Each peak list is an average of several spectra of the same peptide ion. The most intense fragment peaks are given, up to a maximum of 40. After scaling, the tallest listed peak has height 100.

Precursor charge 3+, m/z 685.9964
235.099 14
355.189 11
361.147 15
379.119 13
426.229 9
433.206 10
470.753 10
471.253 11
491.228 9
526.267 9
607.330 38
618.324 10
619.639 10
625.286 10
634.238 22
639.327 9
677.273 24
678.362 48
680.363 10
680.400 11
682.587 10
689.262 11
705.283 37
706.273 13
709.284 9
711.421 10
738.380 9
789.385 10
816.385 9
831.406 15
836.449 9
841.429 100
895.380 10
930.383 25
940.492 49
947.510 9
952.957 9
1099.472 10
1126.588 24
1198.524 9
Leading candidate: SLC[Carbamidomethyl]TGDAPQWVYAVFWR - 99%
Mods: carbamidomethylation on C3; Chemical formula: C96H134N24O25S; Monoisotopic mass: 2054.9673 Da; Intensity explained: 59%; Residues the ladder does not order: S1-C3, T4-D6, P8-Q9, V14-R17
What each peak is:
235.099 14 ?
355.189 11 ?
361.147 15 b3
379.119 13 ?
426.229 9 ?
433.206 10 ?
470.753 10 y7²⁺
471.253 11 y7²⁺+i
491.228 9 y3-NH3
526.267 9 ?
607.330 38 y4
618.324 10 ?
619.639 10 ?
625.286 10 ?
634.238 22 b6
639.327 9 ?
677.273 24 ?
678.362 48 y5
680.363 10 ?
680.400 11 ?
682.587 10 ?
689.262 11 ?
705.283 37 b7
706.273 13 ?
709.284 9 ?
711.421 10 ?
738.380 9 ?
789.385 10 y13-NH3²⁺
816.385 9 ?
831.406 15 ?
836.449 9 ?
841.429 100 y6
895.380 10 ?
930.383 25 b9
940.492 49 y7
947.510 9 ?
952.957 9 ?
1099.472 10 ?
1126.588 24 y8
1198.524 9 b11-NH3

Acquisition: Derived from Zea mays. MS2 fragmentation method: CID.